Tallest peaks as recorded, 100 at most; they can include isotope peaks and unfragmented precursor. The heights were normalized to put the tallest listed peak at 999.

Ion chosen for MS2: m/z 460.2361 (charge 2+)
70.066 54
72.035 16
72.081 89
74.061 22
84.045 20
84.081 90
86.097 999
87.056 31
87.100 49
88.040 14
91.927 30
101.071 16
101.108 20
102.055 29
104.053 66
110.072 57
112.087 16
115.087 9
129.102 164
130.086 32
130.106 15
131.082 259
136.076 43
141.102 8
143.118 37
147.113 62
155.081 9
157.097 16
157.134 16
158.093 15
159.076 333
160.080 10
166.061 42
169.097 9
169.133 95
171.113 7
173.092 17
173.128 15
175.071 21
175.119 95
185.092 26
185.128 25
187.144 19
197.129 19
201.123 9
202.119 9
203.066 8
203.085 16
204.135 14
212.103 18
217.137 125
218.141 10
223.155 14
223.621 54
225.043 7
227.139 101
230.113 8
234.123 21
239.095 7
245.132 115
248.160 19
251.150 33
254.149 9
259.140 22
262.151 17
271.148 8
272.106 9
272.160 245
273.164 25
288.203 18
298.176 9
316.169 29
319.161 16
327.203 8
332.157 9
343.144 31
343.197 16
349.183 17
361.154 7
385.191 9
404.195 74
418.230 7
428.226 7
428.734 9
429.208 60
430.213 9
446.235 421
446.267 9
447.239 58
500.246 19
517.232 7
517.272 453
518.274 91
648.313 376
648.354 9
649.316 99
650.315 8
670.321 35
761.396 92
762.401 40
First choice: SALMAPSSR
Chance of being right: 0.99
PTMs: none | Protein match: Nitroreductase (Cthe_0579, A3DCY6) | Measured neutral mass: 918.458 Da
Fragment matches: 70.07 immonium P, 86.10 immonium L/I, 87.10 immonium L/I isotope, 104.05 immonium M, 112.09 immonium R-NH3, 131.08 a2, 141.10 int. AP-CO, 157.10 int. PS-CO, 157.13 int. AL-CO, 158.09 y1-NH3, 159.08 b2, 160.08 b2 isotope, 169.10 int. AP, 175.07 int. SS, 175.12 y1, 185.09 int. PS, 185.13 int. AL, 203.09 int. MA, 217.14 int. LM-CO, 218.14 int. LM-CO isotope, 223.62 y4++, 245.13 int. LM, 254.15 b3-H2O, 259.14 y5++, 262.15 y2, 272.16 b3, 273.16 b3 isotope, 316.17 int. ALM, 332.16 y3-NH3, 349.18 y3, 385.19 b4-H2O, 428.23 y4-H2O, 429.21 y4-NH3, 430.21 y4-NH3 isotope, 446.24 y4, 447.24 y4 isotope, 500.25 y5-NH3, 517.27 y5, 518.27 y5 isotope, 648.31 y6, 649.32 y6 isotope, 650.32 y6 2nd isotope, 761.40 y7, 762.40 y7 isotope

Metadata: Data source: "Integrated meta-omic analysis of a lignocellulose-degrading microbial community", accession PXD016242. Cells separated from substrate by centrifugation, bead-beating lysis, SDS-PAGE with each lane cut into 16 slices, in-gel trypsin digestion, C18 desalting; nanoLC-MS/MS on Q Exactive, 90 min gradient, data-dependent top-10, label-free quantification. Recorded for this sample: organism: SEM1b microbial consortium (Ruminiclostridium thermocellum, Coprothermobacter proteolyticus, Methanothermobacter thermautotrophicus and others); material: cells from culture; medium: spruce cellulose medium; time: 13 h. Peptides were generated by digestion with trypsin. Instrument and fragmentation method: Q Exactive, HCD.